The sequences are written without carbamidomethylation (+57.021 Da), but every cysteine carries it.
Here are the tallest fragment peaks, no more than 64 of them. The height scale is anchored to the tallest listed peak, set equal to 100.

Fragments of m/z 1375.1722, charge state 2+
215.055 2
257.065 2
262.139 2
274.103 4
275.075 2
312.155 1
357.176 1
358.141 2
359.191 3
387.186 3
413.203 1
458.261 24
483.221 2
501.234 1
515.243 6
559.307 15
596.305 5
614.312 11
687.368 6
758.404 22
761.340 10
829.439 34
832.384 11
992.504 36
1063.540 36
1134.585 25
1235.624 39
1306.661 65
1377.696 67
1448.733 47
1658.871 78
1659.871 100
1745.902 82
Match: SADIQVM(ox)AGDSPLAAATAAYAAQTPVDK
Assignment confidence: 0.99
PTMs: oxidation on M7
Molecular formula: C117H189N31O43S
Theoretical neutral mass: 2748.3276 Da
Precursor error: +0.8 ppm
Cleavages seen: 20 of 27
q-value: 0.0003
Protein: Conserved secreted protein (CMN_00466, A0AAI8ZGD3)
Protein positions: 115-142
Organism: Clavibacter nebraskensis
Measured neutral mass: 2748.330 Da
Order not fixed by the main ion series: S1-D3, M7-A8, G9-D10, P12-L13, P25-V26, D27-K28
Peaks accounted for: y2 (262.139), b3 (274.103), int. PVD (312.155), int. DIQ (357.176), a4 (359.191), b4 (387.186), int. DSPL (413.203), y4 (458.261), b5 (515.243), y5 (559.307), b6-H2O (596.305), b6 (614.312), y6 (687.368), y7 (758.404), y8 (829.439), b8 (832.384), y9 (992.504), y10 (1063.540), y11 (1134.585), y12 (1235.624), y13 (1306.661), y14 (1377.696), y15 (1448.733), y17 (1658.871), y17 13C (1659.871), y18 (1745.902)

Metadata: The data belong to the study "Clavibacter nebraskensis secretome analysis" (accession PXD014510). Species: Clavibacter nebraskensis NCPPB 2581. Experimental condition: material: bacterial secretome; strain: DOAB232 (weakly aggressive); medium: tomato xylem sap (non-host). Peptides were produced with trypsin as the protease. The mass spectrometer used for acquisition was Q Exactive.